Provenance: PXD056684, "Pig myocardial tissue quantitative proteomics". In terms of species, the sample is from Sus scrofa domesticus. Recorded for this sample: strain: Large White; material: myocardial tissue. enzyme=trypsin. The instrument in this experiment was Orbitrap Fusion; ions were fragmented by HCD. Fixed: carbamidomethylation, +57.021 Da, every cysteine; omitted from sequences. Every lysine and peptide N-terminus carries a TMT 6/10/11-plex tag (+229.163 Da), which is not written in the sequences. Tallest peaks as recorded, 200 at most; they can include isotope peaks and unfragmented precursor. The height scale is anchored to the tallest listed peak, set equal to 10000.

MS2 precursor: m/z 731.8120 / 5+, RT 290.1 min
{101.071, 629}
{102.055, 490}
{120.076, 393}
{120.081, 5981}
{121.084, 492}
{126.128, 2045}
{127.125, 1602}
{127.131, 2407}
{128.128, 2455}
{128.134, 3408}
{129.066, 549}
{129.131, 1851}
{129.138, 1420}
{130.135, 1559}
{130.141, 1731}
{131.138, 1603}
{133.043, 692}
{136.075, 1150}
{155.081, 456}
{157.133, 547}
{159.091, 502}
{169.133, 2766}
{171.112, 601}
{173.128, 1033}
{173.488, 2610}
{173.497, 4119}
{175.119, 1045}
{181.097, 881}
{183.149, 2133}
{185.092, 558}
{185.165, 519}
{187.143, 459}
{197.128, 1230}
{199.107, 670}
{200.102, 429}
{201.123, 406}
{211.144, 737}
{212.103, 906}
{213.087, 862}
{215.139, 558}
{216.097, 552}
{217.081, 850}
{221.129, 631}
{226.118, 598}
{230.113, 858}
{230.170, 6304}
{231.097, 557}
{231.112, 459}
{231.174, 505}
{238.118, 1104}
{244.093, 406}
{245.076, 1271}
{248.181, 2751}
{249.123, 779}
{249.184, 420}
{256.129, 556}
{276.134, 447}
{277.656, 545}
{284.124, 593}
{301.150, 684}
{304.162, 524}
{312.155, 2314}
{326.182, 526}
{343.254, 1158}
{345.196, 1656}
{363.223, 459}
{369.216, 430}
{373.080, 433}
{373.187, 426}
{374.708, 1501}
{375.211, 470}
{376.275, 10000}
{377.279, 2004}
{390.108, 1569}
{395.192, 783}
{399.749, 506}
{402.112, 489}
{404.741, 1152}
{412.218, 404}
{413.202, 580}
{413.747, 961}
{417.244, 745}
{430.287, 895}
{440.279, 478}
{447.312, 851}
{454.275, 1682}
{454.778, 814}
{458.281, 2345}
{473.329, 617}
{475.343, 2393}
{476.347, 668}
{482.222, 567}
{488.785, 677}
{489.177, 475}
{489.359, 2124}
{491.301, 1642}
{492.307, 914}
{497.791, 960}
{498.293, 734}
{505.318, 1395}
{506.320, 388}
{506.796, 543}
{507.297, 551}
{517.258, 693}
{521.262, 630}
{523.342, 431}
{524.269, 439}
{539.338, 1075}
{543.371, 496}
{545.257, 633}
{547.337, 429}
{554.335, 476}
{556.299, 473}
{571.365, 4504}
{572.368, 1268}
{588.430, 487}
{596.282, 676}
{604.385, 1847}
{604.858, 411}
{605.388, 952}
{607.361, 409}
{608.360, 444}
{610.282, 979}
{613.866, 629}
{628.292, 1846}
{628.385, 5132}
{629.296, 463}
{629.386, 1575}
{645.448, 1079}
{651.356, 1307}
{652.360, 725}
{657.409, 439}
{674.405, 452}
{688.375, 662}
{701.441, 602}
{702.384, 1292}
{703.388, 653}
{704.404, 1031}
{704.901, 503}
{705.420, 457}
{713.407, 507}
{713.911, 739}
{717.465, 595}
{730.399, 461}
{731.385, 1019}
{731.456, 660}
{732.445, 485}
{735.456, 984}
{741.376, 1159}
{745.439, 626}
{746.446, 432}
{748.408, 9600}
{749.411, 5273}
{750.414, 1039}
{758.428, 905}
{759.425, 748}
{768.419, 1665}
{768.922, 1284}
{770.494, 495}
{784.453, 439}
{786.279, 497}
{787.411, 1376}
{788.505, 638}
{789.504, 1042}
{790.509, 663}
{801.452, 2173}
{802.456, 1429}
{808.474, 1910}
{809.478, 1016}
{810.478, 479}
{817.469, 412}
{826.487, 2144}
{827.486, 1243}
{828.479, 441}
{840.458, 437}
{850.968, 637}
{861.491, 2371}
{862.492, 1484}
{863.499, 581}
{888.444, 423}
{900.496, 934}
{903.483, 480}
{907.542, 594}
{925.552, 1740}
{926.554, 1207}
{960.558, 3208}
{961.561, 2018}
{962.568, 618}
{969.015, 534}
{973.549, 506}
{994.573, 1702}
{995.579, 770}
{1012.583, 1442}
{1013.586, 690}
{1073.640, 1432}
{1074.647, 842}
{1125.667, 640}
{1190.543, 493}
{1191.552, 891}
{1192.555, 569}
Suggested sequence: DLLGPTVSLTQAAFTPIPVDTSQIVLPPHLER
Confidence: 0.99
Modifications: only the fixed ones; Formula: C164[13C]4H273N40[15N]O49; Calculated monoisotopic mass: 3654.0235 Da; Precursor mass error: +0.0 ppm; Bond coverage: 18 of 31; Neutral mass: 3654.024 Da; Residues whose order the peaks leave open: P5-T6, T10-I17, P18-Q23
Marked peaks:
Imm-Q	101.071
Imm-E	102.055
Imm-F	120.081
Imm-F M+1	121.084
reporter	126.128
reporter	127.125
reporter	127.131
reporter	128.128
reporter	128.134
reporter	129.131
reporter	129.138
reporter	130.135
reporter	130.141
reporter	131.138
y1	175.119
tag ion	230.170
tag ion M+1	231.174
GPT-H2O internal	238.118
GPT internal	256.129
y4^2+	277.656
TQA internal	301.150
y2	304.162
PVD internal	312.155
y5^2+	326.182
b1	345.196
y6^2+	374.708
y6^2+ M+1	375.211
PVDT internal	413.202
y3	417.244
a2	430.287
b2	458.281
PTVSL internal	498.293
a3	543.371
b3	571.365
b3 M+1	572.368
PVDTSQ internal	628.292
b4	628.385
PVDTSQ internal M+1	629.296
b4 M+1	629.386
y5	651.356
y5 M+1	652.360
y6	748.408
y6 M+1	749.411
y6 M+2	750.414
b6-H2O	808.474
b6-H2O M+1	809.478
b6-H2O M+2	810.478
b6	826.487
b6 M+1	827.486
y15^2+	850.968
y7	861.491
y7 M+1	862.492
y7 M+2	863.499
b7-H2O	907.542
b7	925.552
b7 M+1	926.554
y8	960.558
y8 M+1	961.561
y8 M+2	962.568
b8-H2O	994.573
b8-H2O M+1	995.579
b8	1012.583
b8 M+1	1013.586
y9	1073.640
y9 M+1	1074.647
b9	1125.667
Likely co-fragmented peptide: ELETVCNDVLALLDK (3+, m/z 730.74): y1 376.275, y2 491.301, y3 604.385, b4 702.384, y4 717.465, y5 788.505, b5 801.452